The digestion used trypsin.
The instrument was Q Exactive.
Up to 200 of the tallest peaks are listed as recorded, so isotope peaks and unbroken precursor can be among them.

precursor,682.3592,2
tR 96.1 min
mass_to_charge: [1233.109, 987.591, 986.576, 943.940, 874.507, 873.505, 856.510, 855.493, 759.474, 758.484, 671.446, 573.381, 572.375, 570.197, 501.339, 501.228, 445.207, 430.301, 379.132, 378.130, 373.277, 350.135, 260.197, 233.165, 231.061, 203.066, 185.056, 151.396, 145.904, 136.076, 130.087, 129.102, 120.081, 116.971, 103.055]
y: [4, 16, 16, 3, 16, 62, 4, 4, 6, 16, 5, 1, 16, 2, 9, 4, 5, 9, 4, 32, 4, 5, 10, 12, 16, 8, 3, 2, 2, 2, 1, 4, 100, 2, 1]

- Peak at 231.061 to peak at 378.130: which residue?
  It works out to 147.069, which fits phenylalanine (F) (residue mass 147.068).

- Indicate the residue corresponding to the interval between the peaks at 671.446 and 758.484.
  The gap equals 87.038 and corresponds to serine (S), which has a residue mass of 87.032.

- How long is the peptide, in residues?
  13 residues.

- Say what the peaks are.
  260.197	y2 +LK
373.277	y3 +I
430.301	y4 +G
501.339	y5 +A
572.375	y6 +A
671.446	y7 +V
758.484	y8 +S
873.505	y9 +D
231.061	b2 +DD
378.130	b3 +F
129.102	y1-18
130.087	y1-17
855.493	y9-18
203.066	a2
350.135	a3
120.081	imm(F)
379.132	b3 isotope
573.381	y6 isotope
874.507	y9 isotope

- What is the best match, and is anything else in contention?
  DDFIDSVAAGILK - near certain, 99%